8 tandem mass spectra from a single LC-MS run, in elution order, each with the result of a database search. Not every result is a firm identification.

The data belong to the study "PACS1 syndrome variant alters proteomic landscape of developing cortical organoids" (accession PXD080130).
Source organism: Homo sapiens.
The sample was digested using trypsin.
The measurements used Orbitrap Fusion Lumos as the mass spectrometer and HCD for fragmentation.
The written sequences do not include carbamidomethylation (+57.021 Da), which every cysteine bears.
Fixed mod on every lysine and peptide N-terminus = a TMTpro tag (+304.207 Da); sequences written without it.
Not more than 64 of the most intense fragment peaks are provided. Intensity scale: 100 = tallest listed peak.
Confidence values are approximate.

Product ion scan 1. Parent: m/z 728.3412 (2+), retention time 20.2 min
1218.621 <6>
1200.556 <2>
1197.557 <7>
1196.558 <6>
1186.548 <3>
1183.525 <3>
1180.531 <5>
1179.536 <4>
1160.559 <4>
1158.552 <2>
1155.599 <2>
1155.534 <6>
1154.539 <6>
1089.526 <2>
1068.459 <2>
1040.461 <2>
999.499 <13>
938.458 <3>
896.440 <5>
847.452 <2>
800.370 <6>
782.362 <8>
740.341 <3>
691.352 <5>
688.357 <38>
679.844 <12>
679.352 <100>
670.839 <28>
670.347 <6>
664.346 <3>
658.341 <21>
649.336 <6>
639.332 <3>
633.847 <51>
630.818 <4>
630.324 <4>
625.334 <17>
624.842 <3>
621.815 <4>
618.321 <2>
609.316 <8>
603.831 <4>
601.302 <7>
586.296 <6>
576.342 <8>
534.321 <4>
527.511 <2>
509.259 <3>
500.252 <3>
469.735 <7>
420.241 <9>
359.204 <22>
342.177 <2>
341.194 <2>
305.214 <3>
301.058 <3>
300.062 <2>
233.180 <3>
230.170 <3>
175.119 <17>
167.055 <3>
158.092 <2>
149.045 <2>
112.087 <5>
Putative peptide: DRPPCS[+79.9663]PSR
Match probability: 0.98
Alternative assignments: n/a
Peak identities:
ion	m/z
R-NH3 immonium	112.087
y1-NH3	158.092
y1	175.119
whole tag	305.214
y3-H2O	341.194
y3-NH3	342.177
y3	359.204
b1	420.241
y8-H3PO4^2	469.735
b6-H3PO4^2	500.252
b2	576.342
p-H3PO4^2	679.352
y7-H3PO4	782.362
y8-H3PO4	938.458
b6-H3PO4	999.499

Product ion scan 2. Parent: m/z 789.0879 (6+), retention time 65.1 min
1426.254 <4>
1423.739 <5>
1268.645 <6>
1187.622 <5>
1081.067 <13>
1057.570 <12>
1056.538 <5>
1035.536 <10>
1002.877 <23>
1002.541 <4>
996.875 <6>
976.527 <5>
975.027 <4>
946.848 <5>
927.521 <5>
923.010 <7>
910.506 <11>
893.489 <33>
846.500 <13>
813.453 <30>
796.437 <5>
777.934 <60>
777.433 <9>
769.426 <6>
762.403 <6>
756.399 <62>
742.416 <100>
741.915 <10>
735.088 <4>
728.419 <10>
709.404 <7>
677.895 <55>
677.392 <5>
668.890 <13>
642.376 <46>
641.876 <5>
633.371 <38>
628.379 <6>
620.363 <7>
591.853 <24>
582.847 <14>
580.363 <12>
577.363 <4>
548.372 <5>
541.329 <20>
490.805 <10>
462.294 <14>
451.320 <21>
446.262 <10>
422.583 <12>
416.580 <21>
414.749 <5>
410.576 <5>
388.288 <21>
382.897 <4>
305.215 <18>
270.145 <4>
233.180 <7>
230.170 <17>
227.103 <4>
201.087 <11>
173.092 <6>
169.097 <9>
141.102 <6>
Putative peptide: KGEGTTTAEAAPATGSKPDEPGKAGET[+79.9663]PSEEK
Match probability: 0.99
Alternative assignments: n/a
Peak identities:
ion	m/z
int(AP-CO)	141.102
int(AP)	169.097
int(TA)	173.092
int(AE)	201.087
int(EP)	227.103
int(PAT)	270.145
whole tag	305.215
y1	451.320
b3^2	462.294
b4^2	490.805
b5^2	541.329
int(GSK)	577.363
y2	580.363
b6-H2O^2	582.847
b6^2	591.853
b7-H2O^2	633.371
b7^2	642.376
b8-H2O^2	668.890
b8^2	677.895
y3	709.404
b9^2	742.416
b10-NH3^2	769.426
b10^2	777.934
y4	796.437
b11^2	813.453
int(PATGSK)	846.500
y5	893.489
y12-H3PO4^2	910.506
y13-H3PO4^2	975.027
b15^2	976.527
y21^3	1035.536
y15-H3PO4^2	1081.067

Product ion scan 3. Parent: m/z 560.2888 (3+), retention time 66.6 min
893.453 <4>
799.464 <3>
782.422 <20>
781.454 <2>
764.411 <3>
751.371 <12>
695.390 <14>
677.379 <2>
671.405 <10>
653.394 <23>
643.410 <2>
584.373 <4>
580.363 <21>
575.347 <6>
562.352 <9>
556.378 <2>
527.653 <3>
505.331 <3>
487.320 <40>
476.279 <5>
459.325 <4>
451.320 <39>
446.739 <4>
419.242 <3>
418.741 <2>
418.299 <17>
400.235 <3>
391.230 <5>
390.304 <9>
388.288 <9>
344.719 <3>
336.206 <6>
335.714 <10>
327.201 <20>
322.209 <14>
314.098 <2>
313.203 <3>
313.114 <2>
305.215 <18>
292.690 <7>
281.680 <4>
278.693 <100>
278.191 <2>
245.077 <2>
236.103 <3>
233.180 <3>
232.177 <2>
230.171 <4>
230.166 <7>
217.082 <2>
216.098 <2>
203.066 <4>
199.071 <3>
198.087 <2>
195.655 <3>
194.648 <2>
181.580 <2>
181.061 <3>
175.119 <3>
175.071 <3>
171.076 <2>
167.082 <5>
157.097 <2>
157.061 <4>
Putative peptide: IS[+79.9663]PSQSDEK
Match probability: 0.98
Alternative assignments: n/a
Peak identities:
ion	m/z
int(SD-CO)	175.071
int(SQ-H2O)	198.087
int(SD)	203.066
int(SQ)	216.098
int(DE-CO)	217.082
int(DE)	245.077
y2-H2O^2	281.680
whole tag	305.215
a1	390.304
b1	418.299
y5-H2O^2	446.739
y1	451.320
b2-H3PO4	487.320
y2-H2O	562.352
y2	580.363
b3-H3PO4	584.373
b4-H3PO4	671.405
y3-H2O	677.379
y3	695.390
b4-H2O	751.371
y4-H2O	764.411
y4	782.422
b5-H3PO4	799.464
y5-NH3	893.453

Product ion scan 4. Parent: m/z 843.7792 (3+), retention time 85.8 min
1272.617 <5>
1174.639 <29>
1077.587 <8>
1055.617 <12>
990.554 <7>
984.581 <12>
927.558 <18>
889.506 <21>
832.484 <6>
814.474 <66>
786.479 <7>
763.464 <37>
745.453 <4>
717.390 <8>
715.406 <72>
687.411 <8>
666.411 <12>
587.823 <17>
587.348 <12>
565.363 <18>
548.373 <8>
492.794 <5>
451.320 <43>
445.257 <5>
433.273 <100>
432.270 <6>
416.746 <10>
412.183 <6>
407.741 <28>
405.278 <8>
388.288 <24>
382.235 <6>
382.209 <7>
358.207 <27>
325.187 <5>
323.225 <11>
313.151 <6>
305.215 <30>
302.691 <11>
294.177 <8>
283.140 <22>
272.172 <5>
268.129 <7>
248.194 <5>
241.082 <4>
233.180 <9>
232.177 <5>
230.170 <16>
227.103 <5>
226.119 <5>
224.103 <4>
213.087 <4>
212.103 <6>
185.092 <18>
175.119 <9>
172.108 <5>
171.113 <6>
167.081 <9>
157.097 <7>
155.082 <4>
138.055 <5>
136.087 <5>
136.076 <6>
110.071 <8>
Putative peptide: QPGQVIGATTPSTGS[+79.9663]PTNK
Match probability: 0.99
Alternative assignments: n/a
Peak identities:
ion	m/z
int(PG)	155.082
int(PS-CO)	157.097
int(PS-H2O)	167.081
int(IG)	171.113
int(PS)	185.092
int(PGQ)	283.140
whole tag	305.215
int(PTN)	313.151
int(PGQV)	382.209
y4^2	382.235
a1	405.278
y5-H3PO4^2	416.746
b1	433.273
y6-H3PO4^2	445.257
y1	451.320
y2	565.363
b3	587.348
y9-H3PO4^2	587.823
y3	666.411
a4	687.411
b4	715.406
y4-H2O	745.453
y4	763.464
a5	786.479
b5	814.474
y5-H3PO4	832.484
y6-H3PO4	889.506
b6	927.558
b7	984.581
y7-H3PO4	990.554
b8	1055.617
y8-H3PO4	1077.587
y9-H3PO4	1174.639
y9	1272.617

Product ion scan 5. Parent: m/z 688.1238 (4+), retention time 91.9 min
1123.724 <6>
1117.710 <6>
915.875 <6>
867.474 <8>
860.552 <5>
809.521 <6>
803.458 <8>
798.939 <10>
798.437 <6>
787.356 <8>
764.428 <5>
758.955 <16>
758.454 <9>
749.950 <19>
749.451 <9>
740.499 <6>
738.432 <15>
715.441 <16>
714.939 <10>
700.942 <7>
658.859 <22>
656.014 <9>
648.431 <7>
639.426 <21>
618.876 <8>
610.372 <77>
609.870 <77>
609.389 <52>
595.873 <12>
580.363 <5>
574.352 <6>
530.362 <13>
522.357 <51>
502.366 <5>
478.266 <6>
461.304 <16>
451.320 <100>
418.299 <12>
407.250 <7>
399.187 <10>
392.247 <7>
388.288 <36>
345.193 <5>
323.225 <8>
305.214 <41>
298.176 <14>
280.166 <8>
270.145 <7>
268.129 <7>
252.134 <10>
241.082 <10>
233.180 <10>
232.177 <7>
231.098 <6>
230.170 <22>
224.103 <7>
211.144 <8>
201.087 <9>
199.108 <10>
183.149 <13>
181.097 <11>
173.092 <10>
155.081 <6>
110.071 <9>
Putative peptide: SLS[+79.9663]DPKPLSPTAEESAK
Match probability: 0.95
Alternative assignments: S[+79.9663]LSDPKPLSPTAEESAK 0.05
Peak identities (top candidate):
ion	m/z
int(PTA-H2O)	252.134
int(PTA)	270.145
int(PLS-H2O)	280.166
int(PLS)	298.176
whole tag	305.214
b1	392.247
int(PTAE)	399.187
y1	451.320
y2	522.357
b3-H3PO4	574.352
y3	609.389
b6-H3PO4^2	609.870
b6-H3PO4^2 13C	610.372
b6^2	658.859
b8-H3PO4^2	714.939
b8-H3PO4^2 13C	715.441
y4	738.432
int(PKPL)	740.499
b9-H3PO4^2	758.454
b9-H3PO4^2 13C	758.955
b4	787.356
b9-H2O^2	798.437
b9-H2O^2 13C	798.939
y5	867.474

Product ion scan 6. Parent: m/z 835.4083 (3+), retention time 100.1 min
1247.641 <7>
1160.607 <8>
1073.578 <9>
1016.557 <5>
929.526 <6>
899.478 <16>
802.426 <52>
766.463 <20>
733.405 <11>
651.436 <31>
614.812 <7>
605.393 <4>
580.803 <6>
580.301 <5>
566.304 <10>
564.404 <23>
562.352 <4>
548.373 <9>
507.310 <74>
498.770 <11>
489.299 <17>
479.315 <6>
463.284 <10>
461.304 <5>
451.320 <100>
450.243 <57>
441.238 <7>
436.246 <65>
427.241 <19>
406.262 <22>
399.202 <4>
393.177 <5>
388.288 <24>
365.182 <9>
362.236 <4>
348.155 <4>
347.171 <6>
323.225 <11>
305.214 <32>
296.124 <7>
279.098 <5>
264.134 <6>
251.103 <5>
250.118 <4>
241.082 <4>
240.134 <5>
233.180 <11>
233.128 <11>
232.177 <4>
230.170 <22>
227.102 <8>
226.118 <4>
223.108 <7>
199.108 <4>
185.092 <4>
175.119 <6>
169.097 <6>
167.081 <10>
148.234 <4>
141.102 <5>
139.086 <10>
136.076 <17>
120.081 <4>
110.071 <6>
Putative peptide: TTPES[+79.9663]PPYSSGSYDSIK
Match probability: 0.99
Alternative assignments: n/a
Peak identities:
ion	m/z
Y immonium	136.076
int(TP)	199.108
int(YS-CO)	223.108
int(PE)	227.102
int(YS)	251.103
int(YD)	279.098
whole tag	305.214
int(PYS)	348.155
b1	406.262
y1	451.320
a2	479.315
b2-H2O	489.299
b2	507.310
y2	564.404
y3	651.436
b4	733.405
y4	766.463
b5-H3PO4	802.426
b6-H3PO4	899.478
y5	929.526
y6	1016.557
y7	1073.578
y8	1160.607
y9	1247.641

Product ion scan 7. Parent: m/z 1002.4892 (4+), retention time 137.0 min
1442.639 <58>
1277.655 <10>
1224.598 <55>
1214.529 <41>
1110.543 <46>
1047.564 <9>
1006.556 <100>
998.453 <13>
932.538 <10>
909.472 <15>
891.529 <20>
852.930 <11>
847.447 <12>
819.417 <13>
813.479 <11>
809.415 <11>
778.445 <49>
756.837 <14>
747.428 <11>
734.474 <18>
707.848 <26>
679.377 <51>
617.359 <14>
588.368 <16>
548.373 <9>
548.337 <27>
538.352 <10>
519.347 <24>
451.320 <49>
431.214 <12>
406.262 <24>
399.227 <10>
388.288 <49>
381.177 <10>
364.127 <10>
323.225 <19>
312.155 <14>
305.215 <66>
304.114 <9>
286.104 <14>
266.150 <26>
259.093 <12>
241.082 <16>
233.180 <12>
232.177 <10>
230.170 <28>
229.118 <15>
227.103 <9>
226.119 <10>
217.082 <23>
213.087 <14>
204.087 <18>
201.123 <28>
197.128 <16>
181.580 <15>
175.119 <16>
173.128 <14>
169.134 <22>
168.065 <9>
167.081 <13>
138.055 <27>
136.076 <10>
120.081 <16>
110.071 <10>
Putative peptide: TLCVIDPENRDSLGETDIDIATEDKS[+79.9663]PVDT
Match probability: 0.98
Alternative assignments: n/a
Peak identities:
ion	m/z
y2-H2O	217.082
whole tag	305.215
int(PVD)	312.155
int(S[+79.9663]PV)	364.127
b1	406.262
y4	431.214
b2	519.347
b3	679.377
b4	778.445
b11^2	809.415
b12^2	852.930
b5	891.529
b13^2	909.472
y6-H3PO4	932.538
b6	1006.556
y7-H3PO4	1047.564
b17^2	1110.543
b19^2	1224.598
y9-H3PO4	1277.655

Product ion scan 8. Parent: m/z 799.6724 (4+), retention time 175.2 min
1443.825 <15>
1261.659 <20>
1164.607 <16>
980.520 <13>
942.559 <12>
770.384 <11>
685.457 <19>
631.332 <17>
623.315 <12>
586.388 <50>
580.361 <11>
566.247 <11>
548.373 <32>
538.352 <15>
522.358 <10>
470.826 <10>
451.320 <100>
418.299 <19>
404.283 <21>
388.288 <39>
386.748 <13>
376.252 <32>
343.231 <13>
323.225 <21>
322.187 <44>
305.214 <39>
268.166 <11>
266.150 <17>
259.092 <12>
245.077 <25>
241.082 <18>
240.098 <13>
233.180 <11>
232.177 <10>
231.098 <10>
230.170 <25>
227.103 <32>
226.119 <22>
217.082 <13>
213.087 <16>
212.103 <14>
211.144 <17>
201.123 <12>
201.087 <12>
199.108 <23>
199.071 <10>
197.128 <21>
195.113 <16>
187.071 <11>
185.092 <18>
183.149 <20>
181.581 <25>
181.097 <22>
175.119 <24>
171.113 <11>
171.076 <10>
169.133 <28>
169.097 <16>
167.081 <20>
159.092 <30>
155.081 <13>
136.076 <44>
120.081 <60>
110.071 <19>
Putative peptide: APLVSS[+79.9663]TLPVATQSPTPPSPLFSVDFR
Match probability: 0.35
Alternative assignments: APLVS[+79.9663]STLPVATQSPTPPSPLFSVDFR 0.15; APLVSST[+79.9663]LPVATQSPTPPSPLFSVDFR 0.15; APLVSSTLPVATQS[+79.9663]PTPPSPLFSVDFR 0.10
Peak identities (top candidate):
ion	m/z
F immonium	120.081
y1	175.119
int(PVA)	268.166
whole tag	305.214
y2	322.187
b1	376.252
b3	586.388
y5	623.315
y11^2	631.332
b4	685.457
y6	770.384
b7-H3PO4	942.559
y8	980.520
y10	1164.607
y11	1261.659